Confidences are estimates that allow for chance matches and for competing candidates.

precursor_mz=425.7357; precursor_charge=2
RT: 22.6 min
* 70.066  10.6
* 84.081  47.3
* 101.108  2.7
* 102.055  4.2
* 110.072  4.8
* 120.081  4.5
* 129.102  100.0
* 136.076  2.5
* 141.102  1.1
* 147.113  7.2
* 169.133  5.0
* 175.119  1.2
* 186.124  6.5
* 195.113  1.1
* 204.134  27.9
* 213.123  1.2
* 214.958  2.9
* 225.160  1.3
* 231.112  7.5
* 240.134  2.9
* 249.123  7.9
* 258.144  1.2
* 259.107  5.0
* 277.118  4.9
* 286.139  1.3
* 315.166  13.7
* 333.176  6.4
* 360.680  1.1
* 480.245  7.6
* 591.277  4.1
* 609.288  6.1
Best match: KIEFEGK
Reliability: almost certain, 99%
Elemental formula: C39H63N9O12
Precursor error: -3.3 ppm
Explained intensity: 79%
Protein: Protein DOA1 (DOA1, P36037)
Observed mass: 849.457 Da
Residues the ladder does not order: K1-I2
Peak assignments: 84.08 is imm. K-NH3, 101.11 is a(1), 102.06 is imm. E, 120.08 is imm. F, 129.10 is y(1)-H2O, 147.11 is y(1), 186.12 is y(2)-H2O, 204.13 is y(2), 225.16 is b(2)-NH3, 315.17 is y(3)-H2O, 333.18 is y(3), 480.25 is y(4), 591.28 is y(5)-H2O, 609.29 is y(5)

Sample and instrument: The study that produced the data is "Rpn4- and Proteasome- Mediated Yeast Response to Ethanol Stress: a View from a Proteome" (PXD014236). Source species: Saccharomyces cerevisiae. Baker's yeast strains (wild type, RPN4 deletion, and reduced-proteasome PRE1 promoter mutant) were exposed briefly to ethanol. The proteomes were compared to see how the ubiquitin-proteasome system and Rpn4 shape the ethanol stress response. Sample details: medium: YPD. Protein digestion was performed with trypsin. Mass spectrometer: Q Exactive HF.